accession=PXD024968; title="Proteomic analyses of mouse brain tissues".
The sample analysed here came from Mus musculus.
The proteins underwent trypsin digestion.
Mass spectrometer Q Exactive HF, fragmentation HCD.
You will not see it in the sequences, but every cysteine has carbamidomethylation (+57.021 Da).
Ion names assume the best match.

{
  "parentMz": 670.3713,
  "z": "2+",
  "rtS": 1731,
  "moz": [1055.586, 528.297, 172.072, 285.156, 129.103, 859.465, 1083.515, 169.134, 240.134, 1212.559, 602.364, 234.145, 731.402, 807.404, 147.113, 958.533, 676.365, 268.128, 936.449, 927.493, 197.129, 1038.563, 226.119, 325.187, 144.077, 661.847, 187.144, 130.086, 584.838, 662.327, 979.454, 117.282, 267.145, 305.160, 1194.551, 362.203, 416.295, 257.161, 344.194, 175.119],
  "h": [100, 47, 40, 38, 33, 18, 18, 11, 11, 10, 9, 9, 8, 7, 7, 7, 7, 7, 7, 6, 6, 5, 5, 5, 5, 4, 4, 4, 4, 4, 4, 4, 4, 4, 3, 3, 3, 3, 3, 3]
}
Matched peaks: 147.11 is y1, 416.30 is y3, 602.36 is y5, 731.40 is y6, 859.47 is y7, 958.53 is y8, 1055.59 is y9, 528.30 is y9^2+, 584.84 is y10^2+, 172.07 is b2, 285.16 is b3, 129.10 is y1-H2O, 130.09 is y1-NH3, 1038.56 is y9-NH3, 267.15 is b3-H2O, 268.13 is b3-NH3, 144.08 is a2, 257.16 is a3, 169.13 is internal PV-CO, 197.13 is internal PV, 325.19 is internal PVQ
Interpretation: NGLPVQEGERLK - 0.99
Mods: none | Cleavages seen: 8 of 11 | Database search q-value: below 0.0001 | Species: Mus musculus | Precursor neutral mass: 1338.728 Da | Residues the ladder does not order: N1-G2, G8-E9, R10-L11
Another precursor seems to contribute: KEFEMSNLQSK (2+), giving 234.15 is y2, 362.20 is y3, 676.37 is y6, 807.40 is y7, 936.45 is y8, 979.45 is b8, 1083.52 is y9, 1194.55 is b10, 1212.56 is y10